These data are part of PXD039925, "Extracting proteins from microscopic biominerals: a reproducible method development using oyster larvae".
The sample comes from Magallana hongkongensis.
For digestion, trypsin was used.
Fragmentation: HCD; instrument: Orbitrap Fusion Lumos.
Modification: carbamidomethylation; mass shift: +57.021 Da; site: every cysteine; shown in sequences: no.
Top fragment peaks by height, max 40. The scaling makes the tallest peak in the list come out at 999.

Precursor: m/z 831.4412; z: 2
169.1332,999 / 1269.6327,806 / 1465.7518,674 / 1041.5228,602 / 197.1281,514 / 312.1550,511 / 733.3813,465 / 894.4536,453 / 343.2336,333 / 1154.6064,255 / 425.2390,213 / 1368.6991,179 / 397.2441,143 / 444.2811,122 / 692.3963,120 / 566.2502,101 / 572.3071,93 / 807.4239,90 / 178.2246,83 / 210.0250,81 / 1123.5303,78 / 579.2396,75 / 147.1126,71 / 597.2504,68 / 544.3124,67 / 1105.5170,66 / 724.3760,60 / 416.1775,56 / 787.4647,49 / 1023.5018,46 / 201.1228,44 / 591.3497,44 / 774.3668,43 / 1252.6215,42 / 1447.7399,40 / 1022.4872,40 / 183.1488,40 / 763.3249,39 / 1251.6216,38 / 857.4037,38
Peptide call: PVPVDLFSDTFTPVK
Probability: 0.98
Formula: C79H120N16O23
Precursor mass error: -2.0 ppm
Share of listed intensity explained: 85%
Backbone bonds with an ion: 12 of 14
Order taken from the database: P1-V2, P13-V14
Peak identities: 147.1126: y1 | 169.1332: a2 | 197.1281: b2 | 312.1550: internal-PVD | 343.2336: y3 | 425.2390: internal-PVDL | 444.2811: y4 | 572.3071: internal-PVDLF | 591.3497: y5 | 692.3963: y6 | 724.3760: y13-18(2+) | 733.3813: y13(2+) | 807.4239: y7 | 894.4536: y8 | 1041.5228: y9 | 1154.6064: y10 | 1251.6216: y11-18 | 1252.6215: y11-18+i | 1269.6327: y11 | 1368.6991: y12 | 1447.7399: y13-18 | 1465.7518: y13